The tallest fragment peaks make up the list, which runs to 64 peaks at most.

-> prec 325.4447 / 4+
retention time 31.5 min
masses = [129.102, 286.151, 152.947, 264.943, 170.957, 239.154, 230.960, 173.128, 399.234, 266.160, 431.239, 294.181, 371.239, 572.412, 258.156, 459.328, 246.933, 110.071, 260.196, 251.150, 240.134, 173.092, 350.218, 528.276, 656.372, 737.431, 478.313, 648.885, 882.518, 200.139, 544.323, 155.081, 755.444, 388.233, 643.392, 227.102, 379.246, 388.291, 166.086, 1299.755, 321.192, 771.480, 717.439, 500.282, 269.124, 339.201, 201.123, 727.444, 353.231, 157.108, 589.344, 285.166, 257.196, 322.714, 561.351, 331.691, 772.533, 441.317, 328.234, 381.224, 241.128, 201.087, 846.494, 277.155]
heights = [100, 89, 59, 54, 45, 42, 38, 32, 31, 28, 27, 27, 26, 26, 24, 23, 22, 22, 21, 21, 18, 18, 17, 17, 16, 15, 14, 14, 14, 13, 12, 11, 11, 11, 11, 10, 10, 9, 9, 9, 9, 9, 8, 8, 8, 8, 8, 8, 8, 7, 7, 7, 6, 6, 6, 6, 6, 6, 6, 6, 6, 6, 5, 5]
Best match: RELEKVLHKF (confidence 99%)
Formula: C60H99N17O15
Monoisotopic mass: 1297.7507 Da
Error: -0.7 ppm
Intensity explained: 38%
Bond coverage: 8 of 9
Taxon: Homo sapiens
Measured neutral mass: 1297.750 Da
Residues whose order the peaks leave open: R1-E2
What each peak is: {"y1": 166.086, "y2": 294.181, "y3": 431.239, "y4": 544.323, "y5": 643.392, "y6": 771.480, "b2": 286.151, "b3": 399.234, "b4": 528.276, "b5": 656.372, "b6": 755.444, "y2-NH3": 277.155, "y7-H2O": 882.518, "b2-NH3": 269.124, "b3-H2O": 381.224, "b6-H2O": 737.431, "a2": 258.156, "a3": 371.239, "a4": 500.282, "a6": 727.444, "precursor-NH3^4+": 321.192, "int(VLH)": 350.218, "int(LHK)": 379.246, "int(KVLH)": 478.313, "immonium H": 110.071}

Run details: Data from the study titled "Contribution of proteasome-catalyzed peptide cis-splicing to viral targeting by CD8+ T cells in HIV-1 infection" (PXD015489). Source organism: Homo sapiens. Digestion protocol: none (no protease). Spectra from Orbitrap Fusion Lumos.